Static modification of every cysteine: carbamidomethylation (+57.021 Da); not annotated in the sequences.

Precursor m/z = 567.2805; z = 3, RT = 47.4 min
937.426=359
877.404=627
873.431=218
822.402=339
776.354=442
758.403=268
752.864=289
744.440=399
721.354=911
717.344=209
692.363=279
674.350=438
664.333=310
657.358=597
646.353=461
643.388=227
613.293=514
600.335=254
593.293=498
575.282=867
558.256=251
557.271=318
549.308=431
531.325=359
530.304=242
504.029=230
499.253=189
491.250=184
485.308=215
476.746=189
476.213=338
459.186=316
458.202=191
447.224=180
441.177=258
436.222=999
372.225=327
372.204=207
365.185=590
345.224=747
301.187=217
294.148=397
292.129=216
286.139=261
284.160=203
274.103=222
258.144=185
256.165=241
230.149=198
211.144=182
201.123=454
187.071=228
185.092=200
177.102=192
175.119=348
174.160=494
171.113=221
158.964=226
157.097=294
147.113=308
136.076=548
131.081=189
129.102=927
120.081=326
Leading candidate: QYTTVVADTGDIAAM(+15.99)K
Confidence in the match: almost certain
Alternatives: none in contention
Modified residues: oxidation on M15
Molecular formula: C72H118N18O27S
Theoretical neutral mass: 1698.8135 Da
Cleavages seen: 12 of 15
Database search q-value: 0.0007
Measured neutral mass: 1698.820 Da
Order not fixed by the main ion series: Q1-Y2, T3-V5
Peaks accounted for: 436.22 = y4+, 129.10 = y1-H2O+, 721.35 = y7+, 575.28 = b5-H2O+, 657.36 = y7-CH4SO+, 365.19 = y3+, 136.08 = Imm-Y, 593.29 = b5+, 674.35 = b6-H2O+, 549.31 = y5+, 294.15 = y2+, 937.43 = y9+, 822.40 = y8+, 476.21 = b4-H2O+, 372.23 = y4-CH4SO+, 664.33 = y6+, 147.11 = y1+, 692.36 = b6+, 758.40 = y8-CH4SO+, 286.14 = VAD internal, 600.34 = y6-CH4SO+, 256.17 = IAA internal, 274.10 = DTG internal, 873.43 = y9-CH4SO+, 301.19 = y3-CH4SO+, 292.13 = b2+, 485.31 = y5-CH4SO+, 230.15 = y2-CH4SO+

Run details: Peptides were produced with trypsin as the protease. MS used: Q Exactive HF.